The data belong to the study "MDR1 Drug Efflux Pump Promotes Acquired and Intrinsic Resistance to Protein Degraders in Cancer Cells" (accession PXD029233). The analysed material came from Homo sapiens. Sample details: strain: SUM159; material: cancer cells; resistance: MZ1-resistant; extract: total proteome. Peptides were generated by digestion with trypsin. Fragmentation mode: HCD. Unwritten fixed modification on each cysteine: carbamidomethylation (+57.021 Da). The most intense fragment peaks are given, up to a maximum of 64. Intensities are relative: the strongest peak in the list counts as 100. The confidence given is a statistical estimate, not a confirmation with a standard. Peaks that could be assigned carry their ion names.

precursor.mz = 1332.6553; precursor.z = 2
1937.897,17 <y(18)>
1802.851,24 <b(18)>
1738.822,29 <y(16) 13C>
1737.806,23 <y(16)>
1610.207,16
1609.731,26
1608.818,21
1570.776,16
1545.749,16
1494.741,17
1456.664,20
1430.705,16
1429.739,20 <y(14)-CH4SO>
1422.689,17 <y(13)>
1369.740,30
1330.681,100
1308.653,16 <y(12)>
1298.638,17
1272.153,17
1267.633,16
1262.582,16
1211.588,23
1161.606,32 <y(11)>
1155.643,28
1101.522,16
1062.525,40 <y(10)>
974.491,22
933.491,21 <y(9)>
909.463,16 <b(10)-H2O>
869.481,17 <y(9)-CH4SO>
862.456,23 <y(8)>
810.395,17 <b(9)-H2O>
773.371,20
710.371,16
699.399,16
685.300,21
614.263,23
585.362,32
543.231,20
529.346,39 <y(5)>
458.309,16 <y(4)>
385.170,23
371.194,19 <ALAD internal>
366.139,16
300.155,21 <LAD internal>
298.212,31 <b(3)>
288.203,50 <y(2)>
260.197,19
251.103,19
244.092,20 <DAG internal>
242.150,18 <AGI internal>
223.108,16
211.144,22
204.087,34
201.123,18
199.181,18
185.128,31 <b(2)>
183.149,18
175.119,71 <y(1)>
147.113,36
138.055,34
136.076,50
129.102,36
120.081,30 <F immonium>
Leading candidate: LALADAGDTVEDANFVEAM(+15.99)ADAGILR
Assignment confidence: strong
PTMs: oxidation on M19
Share of listed intensity explained: 41%
Cleavages seen: 14 of 25
Stretches of unproven order: L1-A2, A4-D8, T9-V10, E11-A13, M19-D21, G23-I24